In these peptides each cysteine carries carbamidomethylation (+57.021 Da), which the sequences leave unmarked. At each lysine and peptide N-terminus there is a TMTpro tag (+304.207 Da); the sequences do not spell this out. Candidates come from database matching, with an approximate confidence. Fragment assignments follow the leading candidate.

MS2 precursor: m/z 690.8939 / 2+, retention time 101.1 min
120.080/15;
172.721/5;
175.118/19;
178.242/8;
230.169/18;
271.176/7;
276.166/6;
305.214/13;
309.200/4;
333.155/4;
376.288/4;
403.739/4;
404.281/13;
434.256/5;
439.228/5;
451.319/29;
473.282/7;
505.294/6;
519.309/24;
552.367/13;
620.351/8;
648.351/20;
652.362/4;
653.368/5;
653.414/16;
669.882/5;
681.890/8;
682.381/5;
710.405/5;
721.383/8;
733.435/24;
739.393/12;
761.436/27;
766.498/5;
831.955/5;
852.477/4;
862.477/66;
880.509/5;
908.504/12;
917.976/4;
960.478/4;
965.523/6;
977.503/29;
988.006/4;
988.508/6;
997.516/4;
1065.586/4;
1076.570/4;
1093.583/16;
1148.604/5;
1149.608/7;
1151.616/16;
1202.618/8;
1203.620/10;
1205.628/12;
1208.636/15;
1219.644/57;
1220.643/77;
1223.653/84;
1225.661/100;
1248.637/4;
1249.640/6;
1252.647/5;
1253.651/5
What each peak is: {"y1": 175.118, "y4": 473.282, "y5": 620.351, "y6": 733.435, "y7": 862.477, "y8": 977.503, "b1": 404.281, "b2": 519.309, "b3": 648.351, "b4": 761.436, "b5": 908.504, "b6": 965.523, "b7": 1093.583, "y2-NH3": 271.176, "y8-NH3": 960.478, "a1": 376.288, "a5": 880.509, "a7": 1065.586, "prec-H2O^2": 681.890, "prec-NH3^2": 682.381, "internal-FGQ": 333.155, "imm(F)": 120.080, "whole tag": 305.214}
Sequence: VDEIFGQLR
Chance of being right: 99%
Other contenders: none close
PTMs: only the fixed ones
Formula: C56[13C]7H102N14[15N]2O18
Precursor mass error: -0.1 ppm
Backbone bonds with an ion: 8 of 8
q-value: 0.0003
Protein's organism: Homo sapiens
Precursor neutral mass: 1379.773 Da
Probable second peptide in the scan: EAFSLFDKDGDGTITTK [z=4] - y1 451.319, b2 505.294, y2 552.367, b3 652.362, y3 653.414, b4 739.393, y4 766.498, b5 852.477

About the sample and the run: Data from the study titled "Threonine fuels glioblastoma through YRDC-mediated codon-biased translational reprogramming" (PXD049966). The sample is from Homo sapiens. The digest was prepared with trypsin. MS2 spectra: HCD, acquired on Orbitrap Fusion Lumos.